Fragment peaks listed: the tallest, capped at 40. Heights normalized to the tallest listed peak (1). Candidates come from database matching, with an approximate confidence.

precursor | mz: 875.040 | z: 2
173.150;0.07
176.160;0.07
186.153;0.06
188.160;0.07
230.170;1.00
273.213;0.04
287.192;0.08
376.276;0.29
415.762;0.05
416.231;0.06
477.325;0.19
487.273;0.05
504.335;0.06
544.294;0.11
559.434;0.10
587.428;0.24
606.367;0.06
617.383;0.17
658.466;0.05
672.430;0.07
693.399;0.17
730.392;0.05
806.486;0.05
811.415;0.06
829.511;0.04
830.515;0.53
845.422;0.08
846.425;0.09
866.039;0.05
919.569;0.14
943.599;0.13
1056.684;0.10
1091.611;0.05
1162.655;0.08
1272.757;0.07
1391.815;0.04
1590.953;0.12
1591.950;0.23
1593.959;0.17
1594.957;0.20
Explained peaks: 230.170 tag ion; 376.276 y1; 477.325 y2; 559.434 a1; 587.428 b1; 606.367 y3; 658.466 b2; 693.399 y4; 806.486 y5; 830.515 b4; 866.039 parent-18(2+); 919.569 y6; 943.599 b5; 1056.684 b6; 1091.611 y8; 1162.655 y9; 1272.757 b8
ID: (tmt)-K(tmt)AGDLISETK(tmt)
How sure: very strong
Modifications: a TMT 6/10/11-plex tag on the N-terminus, a TMT 6/10/11-plex tag on K1 and a TMT 6/10/11-plex tag on K10 | Theoretical neutral mass: 1748.0652 Da | Intensity explained: 62% | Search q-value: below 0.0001 | From protein: Nebulin-related-anchoring protein (Nrap, Q80XB4) | Position in protein: 1434-1443 | Neutral mass: 1748.065 Da | Order not fixed by the main ion series: G3-D4

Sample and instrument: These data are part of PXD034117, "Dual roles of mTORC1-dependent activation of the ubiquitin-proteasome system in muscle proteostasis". Species of origin: Mus musculus. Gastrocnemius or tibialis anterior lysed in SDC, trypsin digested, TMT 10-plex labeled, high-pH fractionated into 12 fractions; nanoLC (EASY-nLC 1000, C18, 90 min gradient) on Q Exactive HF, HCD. The sample: material: skeletal muscle. The enzyme used for digestion was trypsin. The mass spectrometer used for acquisition was Q Exactive HF.